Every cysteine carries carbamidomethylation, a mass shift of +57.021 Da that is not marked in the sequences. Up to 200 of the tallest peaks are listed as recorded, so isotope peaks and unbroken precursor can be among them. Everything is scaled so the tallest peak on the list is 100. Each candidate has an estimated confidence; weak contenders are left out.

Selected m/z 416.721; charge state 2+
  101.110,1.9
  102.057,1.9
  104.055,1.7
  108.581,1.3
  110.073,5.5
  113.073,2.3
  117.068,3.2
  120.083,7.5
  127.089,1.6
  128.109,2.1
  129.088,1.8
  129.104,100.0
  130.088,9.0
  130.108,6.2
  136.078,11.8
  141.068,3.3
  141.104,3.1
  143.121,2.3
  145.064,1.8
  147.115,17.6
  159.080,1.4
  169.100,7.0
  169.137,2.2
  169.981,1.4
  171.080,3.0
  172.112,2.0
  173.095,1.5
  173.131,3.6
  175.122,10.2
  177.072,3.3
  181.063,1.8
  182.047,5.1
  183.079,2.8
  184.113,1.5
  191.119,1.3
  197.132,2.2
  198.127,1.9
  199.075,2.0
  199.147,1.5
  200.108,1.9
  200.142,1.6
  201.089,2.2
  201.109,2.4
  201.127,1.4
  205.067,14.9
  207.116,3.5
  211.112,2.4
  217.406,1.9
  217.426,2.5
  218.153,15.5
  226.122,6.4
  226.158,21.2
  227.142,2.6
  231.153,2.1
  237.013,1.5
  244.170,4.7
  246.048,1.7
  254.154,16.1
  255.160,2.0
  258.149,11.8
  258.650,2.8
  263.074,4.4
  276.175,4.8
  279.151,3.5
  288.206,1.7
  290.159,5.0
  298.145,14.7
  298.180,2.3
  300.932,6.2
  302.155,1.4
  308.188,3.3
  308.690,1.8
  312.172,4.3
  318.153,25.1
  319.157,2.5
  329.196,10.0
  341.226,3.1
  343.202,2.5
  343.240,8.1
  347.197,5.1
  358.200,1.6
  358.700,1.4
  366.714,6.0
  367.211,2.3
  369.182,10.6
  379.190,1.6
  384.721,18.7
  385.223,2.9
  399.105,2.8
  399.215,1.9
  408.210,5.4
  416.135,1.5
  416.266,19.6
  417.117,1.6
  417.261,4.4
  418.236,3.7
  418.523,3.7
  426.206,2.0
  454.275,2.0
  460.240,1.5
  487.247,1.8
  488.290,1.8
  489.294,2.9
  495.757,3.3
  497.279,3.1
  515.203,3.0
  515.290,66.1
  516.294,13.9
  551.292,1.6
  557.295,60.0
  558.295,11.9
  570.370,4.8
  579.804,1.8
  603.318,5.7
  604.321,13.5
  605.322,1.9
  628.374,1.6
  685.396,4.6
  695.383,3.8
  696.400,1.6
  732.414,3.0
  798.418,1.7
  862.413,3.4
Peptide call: M(ox)GIPAEAK - near certain
Cleavages seen: 6 of 7 | Order not shown by the fragments: P4-A5
Fragment assignments: K immonium at 101.110; E immonium at 102.057; M immonium at 104.055; y1-H2O at 129.104; y1-NH3 at 130.088; y1-H2O M+1 at 130.108; b2-CH4SO at 141.068; y1 at 147.115; a2 at 177.072; y2-H2O at 200.142; y4-NH3(2+) at 201.109; y2-NH3 at 201.127; b2 at 205.067; y2 at 218.153; b3-CH4SO at 254.154; y5(2+) at 258.149; y5(2+) M+1 at 258.650; a3 at 290.159; internal-PAE at 298.145; b3 at 318.153; b3 M+1 at 319.157; y7(2+) at 343.202; y3 at 347.197; internal-PAEA at 369.182; p-CH4SO(2+) at 384.721; p-CH4SO(2+) M+1 at 385.223; p-NH3(2+) at 408.210; y5-H2O at 497.279; y5 at 515.290; y5 M+1 at 516.294; b6-CH4SO at 551.292; y6 at 628.374; y7 at 685.396

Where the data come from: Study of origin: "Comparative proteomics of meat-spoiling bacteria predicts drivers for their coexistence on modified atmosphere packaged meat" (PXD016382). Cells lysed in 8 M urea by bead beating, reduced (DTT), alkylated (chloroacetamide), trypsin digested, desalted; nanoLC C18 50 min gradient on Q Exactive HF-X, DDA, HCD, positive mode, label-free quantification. Recorded for this sample: material: bacterial cells; medium: meat simulation medium; time: exponential growth phase. Digestion was done with trypsin. Setup: Q Exactive HF-X, HCD.